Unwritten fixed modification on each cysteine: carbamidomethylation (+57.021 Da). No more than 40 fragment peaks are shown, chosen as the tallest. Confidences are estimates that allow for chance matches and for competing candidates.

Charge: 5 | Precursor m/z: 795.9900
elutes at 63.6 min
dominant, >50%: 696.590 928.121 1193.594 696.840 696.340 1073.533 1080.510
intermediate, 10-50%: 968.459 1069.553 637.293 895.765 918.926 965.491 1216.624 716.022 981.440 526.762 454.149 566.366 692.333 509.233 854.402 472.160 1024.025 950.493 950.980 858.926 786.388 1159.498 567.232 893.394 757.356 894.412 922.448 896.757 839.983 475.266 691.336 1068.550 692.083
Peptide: LDGSEVGHWVLPPAQDQPLVEANHLLHESDTDKDGR via the M+1 peak
Probability correct: 75%
Competing matches: LDGSEVGHWVLPPAQDQ(+0.98)PLVEANHLLHESDTDKDGR (prob. 10%); LDGSEVGHWVLPPAQ(+0.98)DQPLVEANHLLHESDTDKDGR (prob. 10%)
Protein match: Reticulocalbin-3 (RCN3, Q96D15)
Protein positions: 261-296
Species: Homo sapiens
Precursor neutral mass: 3974.914 Da (M+1 peak)
Labelled peaks (top candidate): y4+ at 475.266, y6+ at 691.336, y8+ at 893.394, y10+ at 1159.498, y15++ at 854.402, y16++ at 918.926, y17++ at 968.459, y19++ at 1073.533, y19+++ at 716.022, y24+++ at 895.765, y25+++ at 928.121, b9+ at 981.440, b10+ at 1080.510, b11+ at 1193.594, int(PPAQD) at 509.233, int(PPAQDQ) at 637.293, y6+ isotope at 692.333

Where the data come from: Sampled organism(s): Homo sapiens. Sample conditions: material: serum antibodies; clinical group: pemphigus; extract: desmoglein affinity-purified (bound) fraction; method: LC-MS/MS, Q Exactive Plus. Fragmentation = HCD.